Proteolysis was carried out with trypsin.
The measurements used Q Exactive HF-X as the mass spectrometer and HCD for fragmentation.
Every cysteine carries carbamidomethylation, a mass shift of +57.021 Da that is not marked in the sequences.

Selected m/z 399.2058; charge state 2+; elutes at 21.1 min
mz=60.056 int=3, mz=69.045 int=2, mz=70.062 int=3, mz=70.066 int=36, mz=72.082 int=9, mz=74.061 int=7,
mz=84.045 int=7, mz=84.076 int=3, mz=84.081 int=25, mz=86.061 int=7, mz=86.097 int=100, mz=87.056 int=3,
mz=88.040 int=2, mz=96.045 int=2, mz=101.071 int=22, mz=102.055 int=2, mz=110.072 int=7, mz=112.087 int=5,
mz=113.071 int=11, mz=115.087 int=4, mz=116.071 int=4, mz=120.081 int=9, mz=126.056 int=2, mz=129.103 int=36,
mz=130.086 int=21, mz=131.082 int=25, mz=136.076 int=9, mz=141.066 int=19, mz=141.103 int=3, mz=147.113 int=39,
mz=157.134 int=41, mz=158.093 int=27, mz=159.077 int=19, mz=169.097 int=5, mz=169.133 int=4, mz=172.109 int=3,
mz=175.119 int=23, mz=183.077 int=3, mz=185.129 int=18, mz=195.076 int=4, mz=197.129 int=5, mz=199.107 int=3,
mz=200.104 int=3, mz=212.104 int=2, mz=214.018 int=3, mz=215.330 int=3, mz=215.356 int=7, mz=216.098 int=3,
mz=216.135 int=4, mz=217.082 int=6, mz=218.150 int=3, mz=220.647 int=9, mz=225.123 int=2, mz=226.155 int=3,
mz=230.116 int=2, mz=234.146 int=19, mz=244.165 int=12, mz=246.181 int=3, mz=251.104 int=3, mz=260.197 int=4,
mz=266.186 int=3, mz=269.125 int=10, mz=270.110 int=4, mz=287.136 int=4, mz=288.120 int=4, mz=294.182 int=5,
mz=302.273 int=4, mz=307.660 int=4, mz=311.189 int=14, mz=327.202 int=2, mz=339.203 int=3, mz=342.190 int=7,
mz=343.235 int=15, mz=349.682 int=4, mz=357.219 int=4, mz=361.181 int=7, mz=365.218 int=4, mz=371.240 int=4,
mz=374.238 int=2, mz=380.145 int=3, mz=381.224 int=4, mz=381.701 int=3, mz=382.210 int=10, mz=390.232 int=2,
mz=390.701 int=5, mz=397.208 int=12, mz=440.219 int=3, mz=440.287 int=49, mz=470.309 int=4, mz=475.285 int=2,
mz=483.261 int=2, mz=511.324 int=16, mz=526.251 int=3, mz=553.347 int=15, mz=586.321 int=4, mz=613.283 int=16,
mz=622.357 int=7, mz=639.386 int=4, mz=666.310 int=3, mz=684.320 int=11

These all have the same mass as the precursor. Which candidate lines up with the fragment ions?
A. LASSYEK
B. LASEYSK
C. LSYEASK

Answer: B
Series b and y, matched ions: 5 for A, 7 for B and 3 for C.

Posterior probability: 99%
Assignments: 84.045 [imm(E-H2O)], 84.081 [imm(K-NH3)], 86.097 [imm(L/I)], 102.055 [imm(E)], 129.103 [y1-H2O], 130.086 [y1-NH3], 136.076 [imm(Y)], 147.113 [y1], 157.134 [a2], 185.129 [b2], 216.135 [y2-H2O], 234.146 [y2], 244.165 [a3], 270.110 [int. ASE-H2O], 288.120 [int. ASE], 380.145 [int. SEY], 397.208 [y3], 526.251 [y4], 613.283 [y5], 666.310 [y6-H2O], 684.320 [y6]